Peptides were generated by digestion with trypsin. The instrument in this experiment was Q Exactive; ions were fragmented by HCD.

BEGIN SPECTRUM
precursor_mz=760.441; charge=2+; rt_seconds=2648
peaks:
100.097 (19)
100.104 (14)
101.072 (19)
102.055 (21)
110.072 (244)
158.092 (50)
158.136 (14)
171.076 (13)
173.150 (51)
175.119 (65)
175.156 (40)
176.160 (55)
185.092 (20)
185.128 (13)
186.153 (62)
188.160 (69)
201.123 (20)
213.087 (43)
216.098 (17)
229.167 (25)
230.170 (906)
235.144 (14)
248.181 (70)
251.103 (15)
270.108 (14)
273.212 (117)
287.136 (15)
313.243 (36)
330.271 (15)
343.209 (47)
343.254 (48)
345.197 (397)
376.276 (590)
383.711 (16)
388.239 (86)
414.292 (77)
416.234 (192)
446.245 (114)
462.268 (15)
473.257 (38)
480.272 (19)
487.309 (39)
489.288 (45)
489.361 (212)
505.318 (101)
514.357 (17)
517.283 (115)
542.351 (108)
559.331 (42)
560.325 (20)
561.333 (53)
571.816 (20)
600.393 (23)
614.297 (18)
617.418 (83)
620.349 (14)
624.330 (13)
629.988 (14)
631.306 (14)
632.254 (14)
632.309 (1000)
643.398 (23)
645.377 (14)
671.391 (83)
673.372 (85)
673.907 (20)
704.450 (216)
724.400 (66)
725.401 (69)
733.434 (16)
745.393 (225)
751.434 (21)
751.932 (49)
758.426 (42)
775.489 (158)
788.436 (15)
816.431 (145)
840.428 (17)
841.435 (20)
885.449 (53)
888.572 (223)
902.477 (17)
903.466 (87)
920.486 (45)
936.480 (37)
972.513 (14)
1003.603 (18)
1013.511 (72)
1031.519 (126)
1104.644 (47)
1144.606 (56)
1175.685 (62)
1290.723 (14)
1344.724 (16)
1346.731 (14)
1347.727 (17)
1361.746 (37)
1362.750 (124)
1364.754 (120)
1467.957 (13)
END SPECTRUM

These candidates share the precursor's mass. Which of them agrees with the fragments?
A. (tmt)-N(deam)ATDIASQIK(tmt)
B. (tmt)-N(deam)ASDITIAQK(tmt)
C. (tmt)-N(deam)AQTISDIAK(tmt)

(tmt)-N(deam)ATDIASQIK(tmt), listed as A.

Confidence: 0.99
Fragment assignments:
* 376.276 = y1
* 489.361 = y2
* 617.418 = y3
* 704.450 = y4
* 775.489 = y5
* 888.572 = y6
* 1003.603 = y7
* 1104.644 = y8
* 1175.685 = y9
* 345.197 = b1
* 416.234 = b2
* 517.283 = b3
* 632.309 = b4
* 745.393 = b5
* 816.431 = b6
* 903.466 = b7
* 1031.519 = b8
* 1144.606 = b9
* 600.393 = y3-NH3
* 614.297 = b4-H2O
* 885.449 = b7-H2O
* 1013.511 = b8-H2O
* 388.239 = a2
* 489.288 = a3
* 788.436 = a6
* 751.434 = precursor-H2O^2
* 751.932 = precursor-NH3^2
* 185.128 = int(IA)
* 216.098 = int(SQ)
* 287.136 = int(ASQ)
* 101.072 = imm Q
* 230.170 = whole tag